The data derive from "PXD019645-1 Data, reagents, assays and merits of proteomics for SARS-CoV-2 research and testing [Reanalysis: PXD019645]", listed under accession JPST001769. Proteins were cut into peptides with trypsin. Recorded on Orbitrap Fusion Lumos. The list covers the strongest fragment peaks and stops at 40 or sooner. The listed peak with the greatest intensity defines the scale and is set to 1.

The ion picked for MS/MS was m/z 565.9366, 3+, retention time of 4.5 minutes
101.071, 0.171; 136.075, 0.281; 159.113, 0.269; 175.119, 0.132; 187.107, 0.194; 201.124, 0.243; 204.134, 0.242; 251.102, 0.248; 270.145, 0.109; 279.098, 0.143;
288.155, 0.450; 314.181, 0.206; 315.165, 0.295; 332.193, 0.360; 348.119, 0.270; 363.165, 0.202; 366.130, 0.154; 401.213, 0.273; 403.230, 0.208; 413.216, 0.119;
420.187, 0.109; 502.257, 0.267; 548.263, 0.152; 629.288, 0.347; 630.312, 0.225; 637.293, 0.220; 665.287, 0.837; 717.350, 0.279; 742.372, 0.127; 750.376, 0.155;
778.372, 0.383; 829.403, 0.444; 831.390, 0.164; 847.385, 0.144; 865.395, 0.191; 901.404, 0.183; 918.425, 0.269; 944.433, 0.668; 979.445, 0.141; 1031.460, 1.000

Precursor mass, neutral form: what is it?
The calculation (m/z − 1.00728) × 3 returns 1694.788 Da.

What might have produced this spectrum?
REESYLSNSQTPER
Estimated probability: 99%

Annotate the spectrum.
175.119 -> y1, 401.213 -> y3, 502.257 -> y4, 630.312 -> y5, 717.350 -> y6, 831.390 -> y7, 918.425 -> y8, 665.287 -> b5, 778.372 -> b6, 865.395 -> b7, 979.445 -> b8, 901.404 -> y8-17, 847.385 -> b7-18, 637.293 -> a5, 750.376 -> a6, 315.165 -> internal-LSN, 101.071 -> imm(Q), 136.075 -> imm(Y)

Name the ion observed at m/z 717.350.
The identity of the m/z 717.350 peak is y6: the last 6 residues (SQTPER), charge 1+.

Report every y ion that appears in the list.
y1, y3, y4, y5, y6, y7 and y8.

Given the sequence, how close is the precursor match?
The theoretical value, m/z 565.9359, yields a relative error of +1.2 ppm.

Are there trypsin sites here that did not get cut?
The sequence shows 1: after R1.